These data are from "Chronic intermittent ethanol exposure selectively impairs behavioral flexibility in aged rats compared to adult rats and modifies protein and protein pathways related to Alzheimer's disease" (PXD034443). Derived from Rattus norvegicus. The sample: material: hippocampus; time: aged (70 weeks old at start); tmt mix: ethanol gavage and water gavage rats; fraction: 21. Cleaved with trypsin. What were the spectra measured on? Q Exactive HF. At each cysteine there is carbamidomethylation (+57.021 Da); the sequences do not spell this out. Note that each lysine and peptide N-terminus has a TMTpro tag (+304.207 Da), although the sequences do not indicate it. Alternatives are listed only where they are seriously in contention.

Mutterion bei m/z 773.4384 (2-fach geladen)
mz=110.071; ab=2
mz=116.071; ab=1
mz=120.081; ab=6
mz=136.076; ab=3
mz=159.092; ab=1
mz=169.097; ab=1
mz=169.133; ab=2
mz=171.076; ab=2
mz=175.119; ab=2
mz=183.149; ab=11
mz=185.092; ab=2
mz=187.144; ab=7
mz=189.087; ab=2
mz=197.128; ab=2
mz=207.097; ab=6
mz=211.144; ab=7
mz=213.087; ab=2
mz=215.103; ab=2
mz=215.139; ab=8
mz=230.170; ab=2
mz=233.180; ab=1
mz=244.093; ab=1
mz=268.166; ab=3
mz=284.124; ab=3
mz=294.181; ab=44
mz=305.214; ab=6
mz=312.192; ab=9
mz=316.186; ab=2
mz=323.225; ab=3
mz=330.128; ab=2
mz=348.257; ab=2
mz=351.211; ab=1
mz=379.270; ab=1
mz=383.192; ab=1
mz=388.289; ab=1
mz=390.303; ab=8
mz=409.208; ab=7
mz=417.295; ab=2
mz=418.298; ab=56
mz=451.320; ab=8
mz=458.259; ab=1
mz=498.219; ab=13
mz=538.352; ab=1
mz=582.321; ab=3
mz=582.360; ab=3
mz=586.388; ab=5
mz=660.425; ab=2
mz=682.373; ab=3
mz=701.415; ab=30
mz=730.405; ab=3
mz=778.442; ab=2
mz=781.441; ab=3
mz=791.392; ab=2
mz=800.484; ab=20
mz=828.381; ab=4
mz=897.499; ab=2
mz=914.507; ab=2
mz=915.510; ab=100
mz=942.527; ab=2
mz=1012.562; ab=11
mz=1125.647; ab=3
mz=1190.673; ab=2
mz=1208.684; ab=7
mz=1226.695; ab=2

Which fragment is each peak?
169.097 (PA internal); 183.149 (PL-CO internal); 185.092 (DP-CO internal); 187.144 (LT-CO internal); 189.087 (y2-H2O); 197.128 (LT-H2O internal); 207.097 (y2); 211.144 (PL internal); 213.087 (DP internal); 215.103 (DV internal); 215.139 (LT internal); 284.124 (PAD internal); 294.181 (PLT-H2O internal); 305.214 (tag ion); 312.192 (PLT internal); 316.186 (TIT internal); 330.128 (DVD internal); 383.192 (PADV internal); 390.303 (a1); 418.298 (b1); 498.219 (PADVD internal); 586.388 (b3); 701.415 (b4); 800.484 (b5); 897.499 (b6-H2O); 915.510 (b6); 1012.562 (b7); 1125.647 (b8); 1208.684 (b9-H2O); 1226.695 (b9)

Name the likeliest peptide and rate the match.
1) IPADVDPLTITS [secure]

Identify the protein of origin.
Alpha-crystallin B chain (Cryab, P23928), residues 124 to 135.